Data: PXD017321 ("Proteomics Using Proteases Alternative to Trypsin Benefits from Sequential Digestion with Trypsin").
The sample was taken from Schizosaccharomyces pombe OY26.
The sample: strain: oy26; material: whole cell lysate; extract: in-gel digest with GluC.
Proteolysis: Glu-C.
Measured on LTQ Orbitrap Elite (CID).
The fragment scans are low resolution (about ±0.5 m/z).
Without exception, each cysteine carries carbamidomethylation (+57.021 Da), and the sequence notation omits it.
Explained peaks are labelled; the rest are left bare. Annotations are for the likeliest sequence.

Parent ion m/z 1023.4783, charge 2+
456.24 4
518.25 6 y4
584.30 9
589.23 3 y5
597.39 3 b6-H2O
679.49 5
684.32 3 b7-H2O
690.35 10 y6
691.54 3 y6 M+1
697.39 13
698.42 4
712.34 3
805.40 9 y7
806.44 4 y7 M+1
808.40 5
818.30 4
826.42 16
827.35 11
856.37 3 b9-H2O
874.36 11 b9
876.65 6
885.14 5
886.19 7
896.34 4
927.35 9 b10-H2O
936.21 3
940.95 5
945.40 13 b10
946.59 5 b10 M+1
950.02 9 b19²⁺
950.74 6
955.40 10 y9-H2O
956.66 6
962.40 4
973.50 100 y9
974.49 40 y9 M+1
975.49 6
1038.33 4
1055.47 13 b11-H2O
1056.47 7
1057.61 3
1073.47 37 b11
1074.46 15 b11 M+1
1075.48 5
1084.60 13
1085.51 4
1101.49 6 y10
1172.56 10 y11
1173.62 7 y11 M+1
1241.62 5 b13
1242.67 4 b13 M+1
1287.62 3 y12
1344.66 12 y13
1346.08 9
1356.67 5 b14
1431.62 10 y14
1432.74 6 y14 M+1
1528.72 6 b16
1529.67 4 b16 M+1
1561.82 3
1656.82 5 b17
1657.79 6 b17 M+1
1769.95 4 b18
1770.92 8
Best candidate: AAITEESGDAQPADTAKIEE - 99%
Modified residues: none; Matched intensity: 69%; Bonds covered: 13 of 19; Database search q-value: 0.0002; Neutral mass: 2044.942 Da; Order not fixed by the main ion series: A1-E6, P12-A13